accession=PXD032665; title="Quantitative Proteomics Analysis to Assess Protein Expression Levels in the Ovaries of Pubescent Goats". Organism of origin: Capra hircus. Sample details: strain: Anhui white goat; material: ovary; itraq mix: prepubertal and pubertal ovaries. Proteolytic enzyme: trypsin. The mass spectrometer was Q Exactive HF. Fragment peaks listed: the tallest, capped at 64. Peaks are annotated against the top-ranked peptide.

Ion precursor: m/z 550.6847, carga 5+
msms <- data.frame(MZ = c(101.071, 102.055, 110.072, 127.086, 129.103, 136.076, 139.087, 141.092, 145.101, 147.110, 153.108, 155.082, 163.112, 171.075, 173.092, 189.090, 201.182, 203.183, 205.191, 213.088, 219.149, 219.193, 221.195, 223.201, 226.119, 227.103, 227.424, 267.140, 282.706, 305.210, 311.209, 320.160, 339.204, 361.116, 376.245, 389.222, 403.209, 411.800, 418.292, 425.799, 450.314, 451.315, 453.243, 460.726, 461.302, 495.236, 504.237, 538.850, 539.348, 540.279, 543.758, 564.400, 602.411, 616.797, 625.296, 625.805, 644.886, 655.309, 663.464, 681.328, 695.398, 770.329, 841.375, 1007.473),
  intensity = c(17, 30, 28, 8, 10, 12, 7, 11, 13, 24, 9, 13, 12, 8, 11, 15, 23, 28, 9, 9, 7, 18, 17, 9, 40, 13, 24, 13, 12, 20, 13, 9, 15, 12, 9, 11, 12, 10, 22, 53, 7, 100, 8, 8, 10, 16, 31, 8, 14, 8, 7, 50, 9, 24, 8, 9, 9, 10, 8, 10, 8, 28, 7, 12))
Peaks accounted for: y1 451.315, b6(2+) 504.237, immonium E 102.055, immonium H 110.072, b8(2+) 616.797, whole tag 305.210, immonium Q 101.071, b6-H2O(2+) 495.236, b4(2+) 403.209, b6 1007.473, immonium Y 136.076, b1 376.245, b5(2+) 460.726, PQQV internal 453.243, b7-H2O(2+) 543.758
Candidate: (itraq8)-AHYEDSPQQVFSTEFEVK(itraq8), very likely
Modified residues: an iTRAQ 8-plex tag on the N-terminus and an iTRAQ 8-plex tag on K18 | Elemental formula: C110[13C]14H185N29[15N]2O39 | Monoisotopic mass: 2748.3856 Da | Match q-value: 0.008 | Observed mass: 2748.387 Da